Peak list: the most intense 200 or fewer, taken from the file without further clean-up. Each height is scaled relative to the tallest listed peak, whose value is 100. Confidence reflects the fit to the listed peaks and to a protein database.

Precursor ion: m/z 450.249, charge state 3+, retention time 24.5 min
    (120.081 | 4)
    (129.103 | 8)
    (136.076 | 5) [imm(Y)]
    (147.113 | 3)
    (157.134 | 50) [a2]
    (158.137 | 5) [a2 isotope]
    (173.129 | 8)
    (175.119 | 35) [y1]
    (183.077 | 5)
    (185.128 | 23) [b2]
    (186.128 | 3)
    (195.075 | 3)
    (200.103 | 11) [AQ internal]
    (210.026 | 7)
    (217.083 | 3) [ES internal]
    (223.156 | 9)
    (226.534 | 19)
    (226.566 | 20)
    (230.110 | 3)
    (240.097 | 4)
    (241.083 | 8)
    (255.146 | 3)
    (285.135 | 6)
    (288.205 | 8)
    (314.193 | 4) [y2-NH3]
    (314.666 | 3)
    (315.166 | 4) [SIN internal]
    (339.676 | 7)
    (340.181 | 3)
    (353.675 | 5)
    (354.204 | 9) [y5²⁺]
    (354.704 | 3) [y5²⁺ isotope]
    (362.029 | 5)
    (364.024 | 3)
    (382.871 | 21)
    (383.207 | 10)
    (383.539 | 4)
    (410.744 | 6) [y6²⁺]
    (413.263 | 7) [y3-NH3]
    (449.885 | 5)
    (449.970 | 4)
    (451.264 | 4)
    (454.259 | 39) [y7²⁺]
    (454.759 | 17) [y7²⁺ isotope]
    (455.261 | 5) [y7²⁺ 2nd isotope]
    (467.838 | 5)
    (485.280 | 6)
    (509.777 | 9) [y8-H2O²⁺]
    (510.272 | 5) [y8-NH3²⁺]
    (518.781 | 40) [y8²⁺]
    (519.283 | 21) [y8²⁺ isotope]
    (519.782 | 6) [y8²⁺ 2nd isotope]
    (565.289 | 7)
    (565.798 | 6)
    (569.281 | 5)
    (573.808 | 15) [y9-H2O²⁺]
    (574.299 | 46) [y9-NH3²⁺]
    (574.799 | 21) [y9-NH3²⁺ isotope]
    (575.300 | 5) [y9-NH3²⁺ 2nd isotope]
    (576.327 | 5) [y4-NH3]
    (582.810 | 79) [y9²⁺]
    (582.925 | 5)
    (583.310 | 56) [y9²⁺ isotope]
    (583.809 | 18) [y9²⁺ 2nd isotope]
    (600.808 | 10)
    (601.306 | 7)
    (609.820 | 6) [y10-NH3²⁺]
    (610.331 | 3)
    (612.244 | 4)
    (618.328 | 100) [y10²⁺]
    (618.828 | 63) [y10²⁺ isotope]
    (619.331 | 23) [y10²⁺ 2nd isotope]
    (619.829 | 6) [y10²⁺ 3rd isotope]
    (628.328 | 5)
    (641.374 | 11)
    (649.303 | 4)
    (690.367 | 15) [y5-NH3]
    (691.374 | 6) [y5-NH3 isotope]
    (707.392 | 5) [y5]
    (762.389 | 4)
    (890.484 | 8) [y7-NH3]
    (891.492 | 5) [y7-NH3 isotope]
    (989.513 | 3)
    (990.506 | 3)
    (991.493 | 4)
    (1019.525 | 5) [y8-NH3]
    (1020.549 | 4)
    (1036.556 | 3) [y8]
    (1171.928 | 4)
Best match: LAQESINYVRR (prob. 0.99)
Explained intensity: 73%
Backbone bonds with an ion: 7 of 10
Precursor neutral mass: 1347.725 Da
Stretches of unproven order: N7-R10

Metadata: Source organism: Fomitopsis pinicola. The digest was prepared with trypsin. MS/MS acquired on Orbitrap Exploris 480.